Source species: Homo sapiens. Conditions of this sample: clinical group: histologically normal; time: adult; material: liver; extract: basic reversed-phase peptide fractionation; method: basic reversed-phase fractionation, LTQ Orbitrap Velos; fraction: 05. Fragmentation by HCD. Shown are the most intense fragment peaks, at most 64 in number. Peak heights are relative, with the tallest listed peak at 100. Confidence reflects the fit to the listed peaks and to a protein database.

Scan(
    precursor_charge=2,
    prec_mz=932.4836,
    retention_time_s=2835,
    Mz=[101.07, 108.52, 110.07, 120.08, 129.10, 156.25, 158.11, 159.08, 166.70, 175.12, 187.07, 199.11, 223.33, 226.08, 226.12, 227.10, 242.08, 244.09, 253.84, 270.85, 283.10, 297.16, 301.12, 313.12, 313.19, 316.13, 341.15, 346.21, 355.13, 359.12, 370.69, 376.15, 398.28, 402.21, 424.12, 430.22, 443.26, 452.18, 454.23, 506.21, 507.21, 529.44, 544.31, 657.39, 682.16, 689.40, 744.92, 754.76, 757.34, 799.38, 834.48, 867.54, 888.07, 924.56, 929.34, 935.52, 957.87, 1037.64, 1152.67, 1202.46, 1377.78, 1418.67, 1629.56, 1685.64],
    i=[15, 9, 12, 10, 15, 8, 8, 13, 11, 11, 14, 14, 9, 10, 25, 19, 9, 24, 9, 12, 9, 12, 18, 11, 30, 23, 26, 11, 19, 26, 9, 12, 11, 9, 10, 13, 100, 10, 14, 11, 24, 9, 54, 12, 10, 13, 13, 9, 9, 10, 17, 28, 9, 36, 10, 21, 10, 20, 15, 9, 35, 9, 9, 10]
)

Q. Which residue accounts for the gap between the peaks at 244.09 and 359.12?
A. They sit 115.03 apart, and that matches aspartate (D) (residue mass 115.03).

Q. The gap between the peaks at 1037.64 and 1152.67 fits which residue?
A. Spacing 115.03 -> aspartate (D), residue mass 115.03.

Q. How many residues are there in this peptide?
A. The peptide is 19 residues long.

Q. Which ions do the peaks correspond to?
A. 346.21 = y3 +QAK; 443.26 = y4 +P; 544.31 = y5 +T; 657.39 = y6 +I; 867.54 = y8 +PL; 924.56 = y9 +G; 1037.64 = y10 +L; 1152.67 = y11 +D; 1377.78 = y14 +PGA; 689.40 = y14(2+); 187.07 = b2 +N[Deamidated]A; 244.09 = b3 +G; 359.12 = b4 +D; 129.10 = y1-H2O; 744.92 = y15-NH3(2+); 226.08 = b3-H2O; 159.08 = a2; 199.11 = int TP; 226.12 = int QP; 297.16 = int PQA; 301.12 = int GDQ; 341.15 = int DQP; 454.23 = int PGADL; 101.07 = immonium Q

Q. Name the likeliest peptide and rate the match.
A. {"N[Deamidated]AGDQPGADLGPLITPQAK": "secure"}

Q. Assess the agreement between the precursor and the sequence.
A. Since the calculated m/z is 932.4760, the error works out to +8.2 ppm.